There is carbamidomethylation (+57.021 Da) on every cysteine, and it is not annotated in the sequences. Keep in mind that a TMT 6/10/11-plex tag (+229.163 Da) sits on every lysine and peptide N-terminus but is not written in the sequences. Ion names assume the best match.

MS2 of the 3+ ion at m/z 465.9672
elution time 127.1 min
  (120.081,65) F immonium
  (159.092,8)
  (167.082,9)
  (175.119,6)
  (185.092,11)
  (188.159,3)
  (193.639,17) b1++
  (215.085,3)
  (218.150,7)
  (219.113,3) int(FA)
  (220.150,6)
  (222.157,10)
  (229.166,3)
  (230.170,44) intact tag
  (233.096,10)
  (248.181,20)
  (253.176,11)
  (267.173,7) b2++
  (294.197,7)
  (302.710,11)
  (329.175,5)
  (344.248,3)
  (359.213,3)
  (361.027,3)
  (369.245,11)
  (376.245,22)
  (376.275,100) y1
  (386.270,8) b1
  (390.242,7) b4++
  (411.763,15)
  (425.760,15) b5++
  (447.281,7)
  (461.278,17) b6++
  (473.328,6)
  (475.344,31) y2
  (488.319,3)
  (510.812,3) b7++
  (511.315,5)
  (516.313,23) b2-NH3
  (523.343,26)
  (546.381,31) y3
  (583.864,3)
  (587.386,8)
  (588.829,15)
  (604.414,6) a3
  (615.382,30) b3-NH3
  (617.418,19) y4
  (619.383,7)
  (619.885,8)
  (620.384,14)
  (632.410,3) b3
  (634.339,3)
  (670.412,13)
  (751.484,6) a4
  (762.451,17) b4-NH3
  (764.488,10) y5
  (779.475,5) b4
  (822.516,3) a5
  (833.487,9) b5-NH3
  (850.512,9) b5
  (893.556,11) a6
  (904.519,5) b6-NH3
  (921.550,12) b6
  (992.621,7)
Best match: RFVFAAVK - 99%
Modifications: only the fixed ones
Formula: C62[13C]8H112N14[15N]2O13
Monoisotopic mass: 1394.8804 Da
Error: -0.4 ppm
Share of listed intensity explained: 62%
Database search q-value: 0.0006
Neutral mass: 1394.880 Da
Residues whose order the peaks leave open: none

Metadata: The sample material stems from Homo sapiens. Experimental condition: material: lung tissue; clinical group: never-smoker lung adenocarcinoma without EGFR or ALK alteration; extract: tryptic peptides, high-pH reversed-phase fraction, global proteome; fraction: 10. Proteins were cut into peptides with trypsin. Fragment spectra were generated by HCD and measured on Q Exactive.